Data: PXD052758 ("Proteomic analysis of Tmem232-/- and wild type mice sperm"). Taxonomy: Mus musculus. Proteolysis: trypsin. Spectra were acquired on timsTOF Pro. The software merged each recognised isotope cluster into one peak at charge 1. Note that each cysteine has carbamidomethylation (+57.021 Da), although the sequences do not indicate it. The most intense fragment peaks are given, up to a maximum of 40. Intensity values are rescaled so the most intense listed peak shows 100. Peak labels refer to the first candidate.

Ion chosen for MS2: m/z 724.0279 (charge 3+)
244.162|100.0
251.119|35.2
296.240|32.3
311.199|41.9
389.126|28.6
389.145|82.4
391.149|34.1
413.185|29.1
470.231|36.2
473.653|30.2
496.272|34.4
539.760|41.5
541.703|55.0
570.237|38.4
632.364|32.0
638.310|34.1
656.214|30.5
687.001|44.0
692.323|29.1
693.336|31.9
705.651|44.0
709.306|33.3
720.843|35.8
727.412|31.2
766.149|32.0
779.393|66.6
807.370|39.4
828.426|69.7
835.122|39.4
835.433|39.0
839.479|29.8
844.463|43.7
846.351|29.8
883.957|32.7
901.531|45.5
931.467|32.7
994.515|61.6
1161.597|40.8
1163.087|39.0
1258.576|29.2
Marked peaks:
244.162  y2+
994.515  y8+
693.336  y11++
389.145  b3+
Top hit: LCDLLVANNYFTHFFAPK
Confidence: uncertain, 60%
Other candidates: none of these (uncertain, 40%)
Observed mass: 2169.062 Da